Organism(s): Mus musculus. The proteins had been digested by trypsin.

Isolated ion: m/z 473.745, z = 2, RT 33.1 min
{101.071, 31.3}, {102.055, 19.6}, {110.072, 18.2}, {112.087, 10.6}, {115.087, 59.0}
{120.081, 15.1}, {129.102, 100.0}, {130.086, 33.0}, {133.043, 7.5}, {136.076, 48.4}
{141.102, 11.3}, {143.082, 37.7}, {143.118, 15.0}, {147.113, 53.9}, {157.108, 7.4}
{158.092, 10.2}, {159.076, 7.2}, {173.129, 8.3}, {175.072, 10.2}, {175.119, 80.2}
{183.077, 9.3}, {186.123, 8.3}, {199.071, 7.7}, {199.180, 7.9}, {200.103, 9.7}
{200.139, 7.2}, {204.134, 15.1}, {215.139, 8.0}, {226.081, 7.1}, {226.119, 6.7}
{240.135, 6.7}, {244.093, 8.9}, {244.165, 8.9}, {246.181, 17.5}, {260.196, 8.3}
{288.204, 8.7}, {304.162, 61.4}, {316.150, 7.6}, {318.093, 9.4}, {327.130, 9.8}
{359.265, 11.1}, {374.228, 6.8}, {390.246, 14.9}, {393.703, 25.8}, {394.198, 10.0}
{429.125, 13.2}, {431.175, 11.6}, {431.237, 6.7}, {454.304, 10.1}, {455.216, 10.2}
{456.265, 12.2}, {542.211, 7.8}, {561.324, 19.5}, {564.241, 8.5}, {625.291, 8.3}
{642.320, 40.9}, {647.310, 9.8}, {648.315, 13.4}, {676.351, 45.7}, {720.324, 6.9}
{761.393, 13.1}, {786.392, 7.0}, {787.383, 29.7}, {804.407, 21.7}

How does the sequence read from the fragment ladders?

With a charge of 2+, the precursor at m/z 473.745 amounts to 945.475 Da as a neutral molecule.

Start at 19.018 (water plus a proton) and follow the y series from the C-terminus:
y1 147.113: +128.095 = K
y2 246.181: +99.068 = V
y3 359.265: +113.084 = L/I
y5 561.324: +202.059 = a gap that could be A + M, or D + S
y6 676.351: +115.027 = D
y7 804.407: +128.056 = Q
From the last y ion up to MH+: 142.08 = tentatively A + A

These singly charged ions give only part of the sequence: <gap 142.08>QD<gap 202.059>LVK. L stands for leucine or isoleucine, which have the same mass.

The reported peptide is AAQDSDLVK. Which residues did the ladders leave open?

AA weighs 142.074, for the gap of 142.08.
SD weighs 202.059, for the gap of 202.059.
Peptide mass: 945.477 Da (calculated).

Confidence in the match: confident
Matched peaks: {"y1-H2O": 129.102, "a2": 115.087, "y1": 147.113, "y6": 676.351, "b2": 143.082, "y1-NH3": 130.086, "immonium Q": 101.071, "y7-NH3": 787.383, "y7-H2O++": 393.703, "y7": 804.407, "y5": 561.324, "y2": 246.181, "internal DSDL": 431.175, "y3": 359.265, "y7-NH3++": 394.198, "internal DSD": 318.093, "internal SDL": 316.150, "y7-H2O": 786.392}